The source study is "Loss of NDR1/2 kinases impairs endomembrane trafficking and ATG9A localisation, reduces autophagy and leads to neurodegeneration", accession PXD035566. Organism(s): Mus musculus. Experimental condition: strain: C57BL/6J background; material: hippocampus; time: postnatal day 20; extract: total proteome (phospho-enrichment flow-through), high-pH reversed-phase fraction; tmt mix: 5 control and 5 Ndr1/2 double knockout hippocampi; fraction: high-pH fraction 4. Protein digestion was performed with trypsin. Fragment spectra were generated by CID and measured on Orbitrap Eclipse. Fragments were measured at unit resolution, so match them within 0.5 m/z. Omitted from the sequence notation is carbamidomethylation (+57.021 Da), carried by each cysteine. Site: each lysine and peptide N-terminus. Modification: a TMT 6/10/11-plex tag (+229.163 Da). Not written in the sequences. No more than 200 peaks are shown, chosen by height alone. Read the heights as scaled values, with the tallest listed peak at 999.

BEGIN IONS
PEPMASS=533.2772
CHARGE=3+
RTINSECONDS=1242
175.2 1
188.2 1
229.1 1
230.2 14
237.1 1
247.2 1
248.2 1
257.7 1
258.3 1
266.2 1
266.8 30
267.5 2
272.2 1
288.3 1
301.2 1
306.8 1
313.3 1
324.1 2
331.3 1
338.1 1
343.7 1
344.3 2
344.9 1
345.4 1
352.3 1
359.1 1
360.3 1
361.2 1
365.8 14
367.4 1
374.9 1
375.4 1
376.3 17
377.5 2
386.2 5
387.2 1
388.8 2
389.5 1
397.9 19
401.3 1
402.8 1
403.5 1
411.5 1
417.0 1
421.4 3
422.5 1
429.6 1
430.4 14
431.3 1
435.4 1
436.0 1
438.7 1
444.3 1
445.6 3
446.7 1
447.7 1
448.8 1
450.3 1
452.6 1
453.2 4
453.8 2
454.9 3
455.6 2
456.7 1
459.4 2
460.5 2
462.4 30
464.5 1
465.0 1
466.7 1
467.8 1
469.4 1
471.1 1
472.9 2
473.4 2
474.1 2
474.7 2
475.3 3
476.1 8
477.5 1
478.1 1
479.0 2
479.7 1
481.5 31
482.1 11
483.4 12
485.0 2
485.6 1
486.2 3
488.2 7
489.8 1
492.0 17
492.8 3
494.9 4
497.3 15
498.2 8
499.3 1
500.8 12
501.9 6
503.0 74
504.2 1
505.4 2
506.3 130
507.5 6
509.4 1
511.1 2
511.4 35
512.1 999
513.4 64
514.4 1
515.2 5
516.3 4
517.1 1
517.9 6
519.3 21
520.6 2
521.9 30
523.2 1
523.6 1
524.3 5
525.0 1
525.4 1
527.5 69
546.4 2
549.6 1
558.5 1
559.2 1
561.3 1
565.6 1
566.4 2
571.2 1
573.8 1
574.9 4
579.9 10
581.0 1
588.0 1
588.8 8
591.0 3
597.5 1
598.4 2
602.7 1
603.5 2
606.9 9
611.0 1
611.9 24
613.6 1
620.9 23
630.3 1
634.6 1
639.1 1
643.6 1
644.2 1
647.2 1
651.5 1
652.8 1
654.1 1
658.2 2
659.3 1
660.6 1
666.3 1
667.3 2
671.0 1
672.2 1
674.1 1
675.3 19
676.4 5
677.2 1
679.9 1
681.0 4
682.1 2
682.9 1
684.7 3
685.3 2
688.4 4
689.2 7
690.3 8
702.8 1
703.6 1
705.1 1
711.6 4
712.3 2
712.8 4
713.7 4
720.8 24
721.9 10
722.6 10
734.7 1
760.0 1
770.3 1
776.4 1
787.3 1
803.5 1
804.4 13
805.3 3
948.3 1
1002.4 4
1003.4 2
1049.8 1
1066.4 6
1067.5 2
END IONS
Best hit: RCEEM[+15.9949]DRK
Match probability: 90%
Modifications: oxidation on M5
Elemental formula: C58[13C]8H114N18[15N]2O21S2
Mass error: -1.3 ppm
Backbone bonds with an ion: 3 of 7
Source protein: V-type proton ATPase 116 kDa subunit a 1 (Atp6v0a1, Q9Z1G4)
Location: 57-64
Organism: Mus musculus
Annotation:
266.8,y2^2
462.4,y5^2
611.9,b7^2